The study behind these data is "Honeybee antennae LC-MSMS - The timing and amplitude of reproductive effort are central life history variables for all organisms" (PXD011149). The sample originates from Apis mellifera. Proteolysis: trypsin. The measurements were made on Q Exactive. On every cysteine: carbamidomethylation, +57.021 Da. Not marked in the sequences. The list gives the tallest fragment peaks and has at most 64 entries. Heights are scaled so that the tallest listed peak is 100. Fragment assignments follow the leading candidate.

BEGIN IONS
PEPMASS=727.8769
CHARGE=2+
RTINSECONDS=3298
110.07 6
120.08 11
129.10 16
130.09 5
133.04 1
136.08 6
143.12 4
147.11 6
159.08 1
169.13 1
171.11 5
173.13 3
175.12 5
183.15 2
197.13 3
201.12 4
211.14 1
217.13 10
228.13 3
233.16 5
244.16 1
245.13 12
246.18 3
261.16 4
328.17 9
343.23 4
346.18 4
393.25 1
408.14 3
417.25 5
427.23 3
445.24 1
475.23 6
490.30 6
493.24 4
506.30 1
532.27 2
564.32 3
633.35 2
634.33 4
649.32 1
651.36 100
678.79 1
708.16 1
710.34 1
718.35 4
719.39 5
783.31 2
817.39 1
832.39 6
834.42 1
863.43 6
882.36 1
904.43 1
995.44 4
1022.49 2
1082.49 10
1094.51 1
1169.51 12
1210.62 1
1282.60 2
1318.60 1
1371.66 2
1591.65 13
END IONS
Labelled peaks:
- y1 +R, 175.12
- y6, 651.36
- y8 +PD, 863.43
- y10²⁺ +TV, 532.27
- y11 +F, 1210.62
- b2 +FP, 245.13
- b4 +FT, 493.24
- y6-NH3, 634.33
- b4-H2O, 475.23
- a2, 217.13
- internal VP-CO, 169.13
- internal TV-CO, 173.13
- internal VP, 197.13
- internal TV, 201.12
- internal PFT-H2O, 328.17
- internal PFT, 346.18
- internal PFTV, 445.24
- immonium F, 120.08
Shortlist:
  FPFTVPDPPGQPR [98%]
Modifications: none; Bonds covered: 6 of 12; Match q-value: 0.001; Source protein: non-specific serine/threonine protein kinase (LOC409821, A0A7M7KXL5); Taxon: Apis mellifera; Residues the ladder does not order: F1-P2, P6-D7, P8-P12
Another precursor seems to contribute: KYEDICPSTHNMDVPFVK (3+, m/z 727.34): y1 147.11, y2 246.18, y3 393.25, y4 490.30, b5 649.32, y12 1371.66, b13 1591.65